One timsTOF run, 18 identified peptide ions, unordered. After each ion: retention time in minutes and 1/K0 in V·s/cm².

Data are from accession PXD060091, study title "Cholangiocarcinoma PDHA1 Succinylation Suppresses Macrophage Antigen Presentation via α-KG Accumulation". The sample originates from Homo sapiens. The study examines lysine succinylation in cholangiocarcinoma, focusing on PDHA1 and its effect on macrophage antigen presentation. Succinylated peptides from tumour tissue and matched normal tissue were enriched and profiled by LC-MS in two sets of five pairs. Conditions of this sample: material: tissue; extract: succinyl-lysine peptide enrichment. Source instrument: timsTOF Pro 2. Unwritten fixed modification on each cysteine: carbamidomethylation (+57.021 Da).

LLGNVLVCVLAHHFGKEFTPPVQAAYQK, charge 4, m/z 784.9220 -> 1/K0 0.970, RT 55.0 min
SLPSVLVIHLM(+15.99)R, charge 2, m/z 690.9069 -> 1/K0 1.037, RT 45.2 min
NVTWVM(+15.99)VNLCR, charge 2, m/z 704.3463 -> 1/K0 0.982, RT 42.0 min
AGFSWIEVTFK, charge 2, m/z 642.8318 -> 1/K0 0.925, RT 55.0 min
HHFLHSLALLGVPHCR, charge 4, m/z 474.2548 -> 1/K0 0.826, RT 29.2 min
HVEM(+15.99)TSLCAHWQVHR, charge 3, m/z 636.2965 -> 1/K0 0.916, RT 16.6 min
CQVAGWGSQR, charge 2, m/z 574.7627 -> 1/K0 0.884, RT 15.9 min
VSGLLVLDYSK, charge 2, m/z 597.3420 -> 1/K0 0.935, RT 45.1 min
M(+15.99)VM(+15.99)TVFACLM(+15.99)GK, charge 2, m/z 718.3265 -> 1/K0 0.988, RT 37.9 min
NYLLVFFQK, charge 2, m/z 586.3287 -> 1/K0 0.942, RT 54.8 min
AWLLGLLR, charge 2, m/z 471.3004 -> 1/K0 0.864, RT 56.8 min
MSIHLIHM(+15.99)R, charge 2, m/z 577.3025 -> 1/K0 0.927, RT 16.8 min
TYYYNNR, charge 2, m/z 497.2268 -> 1/K0 0.850, RT 10.4 min
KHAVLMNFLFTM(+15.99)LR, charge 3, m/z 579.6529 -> 1/K0 0.832, RT 49.1 min
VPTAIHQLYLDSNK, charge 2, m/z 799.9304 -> 1/K0 1.099, RT 29.6 min
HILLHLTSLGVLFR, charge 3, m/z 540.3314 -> 1/K0 0.884, RT 51.9 min
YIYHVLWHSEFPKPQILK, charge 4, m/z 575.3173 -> 1/K0 0.903, RT 41.6 min
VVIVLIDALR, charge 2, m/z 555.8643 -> 1/K0 0.897, RT 55.9 min